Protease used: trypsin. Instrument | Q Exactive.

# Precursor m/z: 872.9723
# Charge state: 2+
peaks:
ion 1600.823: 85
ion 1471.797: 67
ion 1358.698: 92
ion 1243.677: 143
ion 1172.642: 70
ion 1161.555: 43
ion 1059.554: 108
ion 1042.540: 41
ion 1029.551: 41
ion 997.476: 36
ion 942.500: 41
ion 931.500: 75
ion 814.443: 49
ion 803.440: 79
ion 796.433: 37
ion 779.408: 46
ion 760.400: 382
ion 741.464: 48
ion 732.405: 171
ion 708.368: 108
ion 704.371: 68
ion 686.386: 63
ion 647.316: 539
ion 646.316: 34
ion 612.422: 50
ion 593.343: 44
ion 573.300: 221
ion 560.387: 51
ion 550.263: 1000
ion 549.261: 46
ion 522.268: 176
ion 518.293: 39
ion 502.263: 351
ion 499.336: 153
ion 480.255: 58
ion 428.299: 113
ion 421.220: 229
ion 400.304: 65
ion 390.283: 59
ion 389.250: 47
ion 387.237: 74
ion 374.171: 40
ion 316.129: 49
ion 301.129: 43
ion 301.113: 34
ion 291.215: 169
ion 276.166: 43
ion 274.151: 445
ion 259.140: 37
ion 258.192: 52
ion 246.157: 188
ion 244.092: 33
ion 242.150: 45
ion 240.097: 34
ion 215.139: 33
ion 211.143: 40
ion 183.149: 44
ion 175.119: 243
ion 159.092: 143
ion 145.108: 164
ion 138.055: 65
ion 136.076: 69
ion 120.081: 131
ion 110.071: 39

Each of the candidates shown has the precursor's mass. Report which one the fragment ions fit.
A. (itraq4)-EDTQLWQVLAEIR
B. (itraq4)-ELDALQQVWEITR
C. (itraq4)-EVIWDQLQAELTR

Choose B, (itraq4)-ELDALQQVWEITR. How many b and y ions match? 3 for A, 19 for B and 6 for C.

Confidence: secure, 99%
Fragment annotation: b1 (274.151); b3 (502.263); y1 (175.119); b4 (573.300); a1 (246.157); whole tag (145.108); y10 (1243.677); immonium W (159.092); y8 (1059.554); y11 (1358.698); y6 (803.440); y7 (931.500); b2 (387.237); y9 (1172.642); y5 (704.371); y12 (1471.797); b5 (686.386); b6 (814.443); y3 (389.250); y2 (276.166); y8-NH3 (1042.540); b7 (942.500); y4 (518.293); y2-NH3 (259.140); b6-H2O (796.433)